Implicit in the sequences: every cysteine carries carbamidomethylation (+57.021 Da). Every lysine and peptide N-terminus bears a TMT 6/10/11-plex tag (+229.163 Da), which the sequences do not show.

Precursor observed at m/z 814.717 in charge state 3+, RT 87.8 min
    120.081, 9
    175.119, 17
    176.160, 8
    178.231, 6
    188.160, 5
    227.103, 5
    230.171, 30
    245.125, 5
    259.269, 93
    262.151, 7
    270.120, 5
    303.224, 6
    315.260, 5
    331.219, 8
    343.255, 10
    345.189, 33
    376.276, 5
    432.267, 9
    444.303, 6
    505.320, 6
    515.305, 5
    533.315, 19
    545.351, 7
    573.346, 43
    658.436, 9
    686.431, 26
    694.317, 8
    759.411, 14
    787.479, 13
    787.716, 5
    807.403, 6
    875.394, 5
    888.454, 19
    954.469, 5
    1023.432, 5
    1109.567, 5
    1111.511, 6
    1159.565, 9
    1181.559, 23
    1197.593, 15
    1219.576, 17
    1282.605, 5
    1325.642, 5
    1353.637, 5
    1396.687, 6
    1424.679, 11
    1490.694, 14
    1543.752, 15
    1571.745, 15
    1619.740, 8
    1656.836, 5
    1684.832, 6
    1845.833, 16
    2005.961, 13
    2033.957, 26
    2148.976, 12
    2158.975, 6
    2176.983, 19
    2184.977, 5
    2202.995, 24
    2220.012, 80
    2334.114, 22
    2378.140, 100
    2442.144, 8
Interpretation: TTTPEEVGDTAAFLFSDM[Oxidation]SR plus a sodium ion in place of a proton (+21.982 Da), site not determined
Confidence: good, 90%
Also possible: none found
From protein: Enoyl-[acyl-carrier-protein] reductase [NADH] FabI (fabI, P54616)
Organism: Bacillus subtilis
Measured neutral mass: 2441.129 Da
Assignments:
    120.081, 9 = imm F
    175.119, 17 = y1+
    176.160, 8 = unknown
    178.231, 6 = unknown
    188.160, 5 = unknown
    227.103, 5 = unknown
    230.171, 30 = intact tag
    245.125, 5 = y2-NH3+
    259.269, 93 = unknown
    262.151, 7 = y2+
    270.120, 5 = unknown
    303.224, 6 = a1+
    315.260, 5 = unknown
    331.219, 8 = b1+
    343.255, 10 = unknown
    345.189, 33 = y3-CH4SO+
    376.276, 5 = unknown
    432.267, 9 = b2+
    444.303, 6 = unknown
    505.320, 6 = a3+
    515.305, 5 = b3-H2O+
    533.315, 19 = b3+
    545.351, 7 = unknown
    573.346, 43 = unknown
    658.436, 9 = unknown
    686.431, 26 = unknown
    694.317, 8 = y6-CH4SO+
    759.411, 14 = b5+
    787.479, 13 = unknown
    787.716, 5 = unknown
    807.403, 6 = y7-CH4SO+
    875.394, 5 = unknown
    888.454, 19 = b6+
    954.469, 5 = y8-CH4SO+
    1023.432, 5 = unknown
    1109.567, 5 = unknown
    1111.511, 6 = unknown
    1159.565, 9 = unknown
    1181.559, 23 = b9+
    1197.593, 15 = y11-CH4SO+
    1219.576, 17 = unknown
    1282.605, 5 = b10+
    1325.642, 5 = a11+
    1353.637, 5 = b11+
    1396.687, 6 = a12+
    1424.679, 11 = b12+
    1490.694, 14 = y14-CH4SO+
    1543.752, 15 = a13+
    1571.745, 15 = b13+
    1619.740, 8 = y15-CH4SO+
    1656.836, 5 = a14+
    1684.832, 6 = b14+
    1845.833, 16 = y17-CH4SO+
    2005.961, 13 = a17+
    2033.957, 26 = b17+
    2148.976, 12 = unknown
    2158.975, 6 = unknown
    2176.983, 19 = unknown
    2184.977, 5 = unknown
    2202.995, 24 = unknown
    2220.012, 80 = unknown
    2334.114, 22 = unknown
    2378.140, 100 = unknown
    2442.144, 8 = parent+

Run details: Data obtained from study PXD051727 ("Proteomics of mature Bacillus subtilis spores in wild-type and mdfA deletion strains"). The specimen is from Bacillus subtilis PY79. The sample: strain: PY79; material: mature spores; extract: high pH reversed-phase peptide fraction; fraction: 3. Proteolysis was carried out with trypsin. Spectra were acquired on Orbitrap Fusion.